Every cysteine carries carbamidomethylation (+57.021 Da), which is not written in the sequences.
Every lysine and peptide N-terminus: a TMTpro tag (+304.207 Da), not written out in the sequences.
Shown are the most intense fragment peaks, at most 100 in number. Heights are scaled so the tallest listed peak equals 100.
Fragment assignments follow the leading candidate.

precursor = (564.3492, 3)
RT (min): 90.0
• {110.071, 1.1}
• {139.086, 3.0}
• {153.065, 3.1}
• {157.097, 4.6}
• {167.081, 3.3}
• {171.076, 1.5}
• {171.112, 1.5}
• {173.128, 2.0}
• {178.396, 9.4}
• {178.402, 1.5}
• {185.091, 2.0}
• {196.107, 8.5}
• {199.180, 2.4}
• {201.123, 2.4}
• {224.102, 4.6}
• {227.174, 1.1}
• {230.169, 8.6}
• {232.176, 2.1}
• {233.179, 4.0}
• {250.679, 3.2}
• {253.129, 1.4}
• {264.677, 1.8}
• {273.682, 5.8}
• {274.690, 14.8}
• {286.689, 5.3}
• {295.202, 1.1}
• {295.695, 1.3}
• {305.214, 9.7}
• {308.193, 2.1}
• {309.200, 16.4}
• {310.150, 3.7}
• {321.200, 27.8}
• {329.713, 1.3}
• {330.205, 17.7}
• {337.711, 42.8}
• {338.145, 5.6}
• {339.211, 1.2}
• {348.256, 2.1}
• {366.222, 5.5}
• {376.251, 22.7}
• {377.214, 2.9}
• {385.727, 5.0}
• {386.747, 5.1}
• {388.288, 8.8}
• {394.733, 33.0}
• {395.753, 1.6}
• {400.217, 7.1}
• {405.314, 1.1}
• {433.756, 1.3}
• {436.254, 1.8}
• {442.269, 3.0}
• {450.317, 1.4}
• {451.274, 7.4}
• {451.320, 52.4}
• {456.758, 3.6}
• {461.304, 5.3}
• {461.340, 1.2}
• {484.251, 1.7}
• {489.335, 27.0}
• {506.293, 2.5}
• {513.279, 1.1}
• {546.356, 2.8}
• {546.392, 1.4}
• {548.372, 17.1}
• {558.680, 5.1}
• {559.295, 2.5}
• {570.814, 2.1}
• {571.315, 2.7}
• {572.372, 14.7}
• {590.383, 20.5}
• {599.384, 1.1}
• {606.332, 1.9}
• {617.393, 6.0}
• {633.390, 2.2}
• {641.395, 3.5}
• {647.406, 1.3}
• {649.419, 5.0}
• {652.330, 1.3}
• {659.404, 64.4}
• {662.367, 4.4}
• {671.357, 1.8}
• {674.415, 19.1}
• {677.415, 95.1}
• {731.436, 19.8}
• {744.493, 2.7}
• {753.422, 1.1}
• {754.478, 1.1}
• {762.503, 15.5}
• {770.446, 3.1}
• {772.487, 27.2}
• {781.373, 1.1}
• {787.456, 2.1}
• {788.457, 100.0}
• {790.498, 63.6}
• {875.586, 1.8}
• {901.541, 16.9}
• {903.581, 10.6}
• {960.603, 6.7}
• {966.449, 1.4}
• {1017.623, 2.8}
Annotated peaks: 788.46 = y6, 677.42 = b4, 659.40 = b4-H2O, 790.50 = b5, 451.32 = y1, 337.71 = y4++, 394.73 = y6++, 772.49 = b5-H2O, 489.34 = b2, 376.25 = b1, 590.38 = b3, 731.44 = y5, 674.42 = y4, 548.37 = y2, 901.54 = y7, 309.20 = y3++, 762.50 = a5, 274.69 = y2++, 572.37 = b3-H2O, 903.58 = b6, 305.21 = cleaved tag, 451.27 = y7++, 960.60 = b7, 617.39 = y3, 366.22 = y5++, 649.42 = a4, 385.73 = y6-H2O++, 224.10 = int GS(-18.01)P, 167.08 = int S(-18.01)P, 770.45 = y6-H2O, 442.27 = y7-H2O++, 139.09 = int S(-18.01)P-CO, 1017.62 = b8, 201.12 = int SL, 199.18 = int LL-CO, 348.26 = a1, 173.13 = int SL-CO, 875.59 = a6, 171.11 = int LG, 461.34 = a2, 227.17 = int LL, 599.38 = y3-H2O
Rank 1: AITSLLGGGS(-18.01)PK
ID confidence: 90%
Competing matches: -
Formula: C64[13C]14H133N15[15N]4O21 | Calculated monoisotopic mass: 1690.0275 Da | Intensity explained: 78% | From protein: Nipped-B-like protein (NIPBL, Q6KC79) | Residues: 2649-2660 | Measured neutral mass: 1690.026 Da

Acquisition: Organism(s): Homo sapiens. The protease here was trypsin. Which instrument and fragmentation? Orbitrap Fusion Lumos and HCD.